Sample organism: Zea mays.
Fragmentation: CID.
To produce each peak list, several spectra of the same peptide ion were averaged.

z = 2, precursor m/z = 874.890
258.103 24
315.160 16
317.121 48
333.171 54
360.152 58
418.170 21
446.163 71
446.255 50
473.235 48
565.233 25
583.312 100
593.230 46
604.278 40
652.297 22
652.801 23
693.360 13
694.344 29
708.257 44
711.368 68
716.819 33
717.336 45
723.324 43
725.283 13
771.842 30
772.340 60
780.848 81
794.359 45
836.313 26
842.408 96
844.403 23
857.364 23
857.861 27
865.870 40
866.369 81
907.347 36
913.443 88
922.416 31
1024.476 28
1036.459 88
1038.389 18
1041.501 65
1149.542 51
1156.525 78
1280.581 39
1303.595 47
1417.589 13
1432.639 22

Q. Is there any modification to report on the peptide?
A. No, nothing to report.

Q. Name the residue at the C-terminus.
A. K, that is, lysine.

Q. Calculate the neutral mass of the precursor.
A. 1747.765 Da, found by subtracting 1.00728 from the m/z and multiplying the difference by 2.

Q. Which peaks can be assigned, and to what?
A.
  333.171 y3
  446.255 y4
  583.312 y5
  711.368 y6
  842.408 y7
  913.443 y8
  1041.501 y9
  1156.525 y10
  1303.595 y11
  652.297 y11(2+)
  1432.639 y12
  716.819 y12(2+)
  780.848 y13(2+)
  317.121 b3
  446.163 b4
  593.230 b5
  708.257 b6
  836.313 b7
  907.347 b8
  1038.389 b9
  315.160 y3-H2O
  693.360 y6-H2O
  694.344 y6-NH3
  1024.476 y9-NH3
  771.842 y13-H2O(2+)
  772.340 y13-NH3(2+)
  418.170 a4
  565.233 a5
  865.870 p-H2O(2+)
  866.369 p-NH3(2+)
  258.103 int(QE)
  652.801 y11(2+)+i

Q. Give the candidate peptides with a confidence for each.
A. {"GMQEFDQAMQHLEGK": "99%"}

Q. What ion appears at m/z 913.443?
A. For m/z 913.443, the assignment is y8: the last 8 residues (AMQHLEGK), charge 1+.